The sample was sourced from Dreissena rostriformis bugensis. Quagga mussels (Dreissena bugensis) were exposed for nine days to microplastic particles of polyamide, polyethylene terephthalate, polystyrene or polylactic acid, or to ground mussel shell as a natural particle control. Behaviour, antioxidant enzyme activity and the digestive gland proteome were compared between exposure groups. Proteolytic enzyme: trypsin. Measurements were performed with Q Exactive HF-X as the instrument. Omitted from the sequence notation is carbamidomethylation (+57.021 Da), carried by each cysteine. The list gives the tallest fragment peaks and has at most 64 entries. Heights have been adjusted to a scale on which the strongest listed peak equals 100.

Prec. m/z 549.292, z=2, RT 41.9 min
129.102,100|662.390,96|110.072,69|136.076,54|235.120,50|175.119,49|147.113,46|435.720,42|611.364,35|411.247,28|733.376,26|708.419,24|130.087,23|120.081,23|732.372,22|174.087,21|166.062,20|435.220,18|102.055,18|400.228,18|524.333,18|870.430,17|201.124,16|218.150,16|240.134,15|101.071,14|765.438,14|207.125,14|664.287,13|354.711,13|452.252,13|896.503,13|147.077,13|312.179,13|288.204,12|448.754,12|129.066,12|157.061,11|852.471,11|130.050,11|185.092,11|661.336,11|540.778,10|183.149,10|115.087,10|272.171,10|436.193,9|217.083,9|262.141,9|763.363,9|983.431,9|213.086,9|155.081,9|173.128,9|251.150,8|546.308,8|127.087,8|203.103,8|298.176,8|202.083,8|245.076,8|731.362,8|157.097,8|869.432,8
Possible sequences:
1. NSPHPISFAK (0.99)
Modified residues: none | Elemental formula: C50H76N14O14 | Theoretical neutral mass: 1096.5665 Da | Intensity explained: 39% | Cleavages seen: 6 of 9 | Measured neutral mass: 1096.569 Da
Labelled peaks:
147.113: y1 +K
218.150: y2 +A
452.252: y4 +SF
662.390: y6 +PI
400.228: y7++ +H
896.503: y8 +P
448.754: y8++
202.083: b2 +NS
436.193: b4 +PH
129.102: y1-H2O
130.087: y1-NH3
201.124: y2-NH3
174.087: a2
540.778: p-NH3++
298.176: int(PIS)
110.072: imm. H
120.081: imm. F